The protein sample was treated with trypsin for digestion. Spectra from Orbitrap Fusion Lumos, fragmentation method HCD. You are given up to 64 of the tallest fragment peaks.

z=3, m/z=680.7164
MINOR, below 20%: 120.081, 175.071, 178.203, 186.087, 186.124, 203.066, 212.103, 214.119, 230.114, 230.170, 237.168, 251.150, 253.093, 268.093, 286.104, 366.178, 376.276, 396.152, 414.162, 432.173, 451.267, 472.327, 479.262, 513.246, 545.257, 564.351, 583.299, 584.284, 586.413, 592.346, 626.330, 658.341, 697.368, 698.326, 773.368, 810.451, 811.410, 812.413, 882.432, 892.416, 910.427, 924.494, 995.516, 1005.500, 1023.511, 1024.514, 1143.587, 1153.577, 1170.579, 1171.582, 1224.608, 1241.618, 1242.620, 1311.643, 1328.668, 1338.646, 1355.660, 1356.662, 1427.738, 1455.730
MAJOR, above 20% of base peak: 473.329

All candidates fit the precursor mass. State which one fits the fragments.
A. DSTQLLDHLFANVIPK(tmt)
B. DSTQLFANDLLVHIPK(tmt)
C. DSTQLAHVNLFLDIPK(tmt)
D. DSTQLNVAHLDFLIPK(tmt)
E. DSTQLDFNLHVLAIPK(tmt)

Final answer: A, DSTQLLDHLFANVIPK(tmt).

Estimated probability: 99%
Assigned peaks:
y2 473.33
y1 376.28
whole tag 230.17
b9 isotope 1024.51
b9 1023.51
b8 910.43
y3 586.41
b11 isotope 1242.62
b10 isotope 1171.58
y2++ 237.17
b12 1355.66
int(LDH) 366.18
b10 1170.58
b11 1241.62
imm(F) 120.08
b3-H2O 286.10
b5 545.26
a8 882.43
int(LLDH) 479.26
int(TQ) 230.11
a9 995.52
b4-H2O 414.16
int(AN) 186.09
b4 432.17
int(DH) 253.09
int(NV-CO) 186.12
b2 203.07
int(HL) 251.15
a2 175.07
b9-H2O 1005.50
b6 658.34
int(DHLF) 513.25
int(TQ-H2O) 212.10
b8-H2O 892.42
b7 773.37
int(NV) 214.12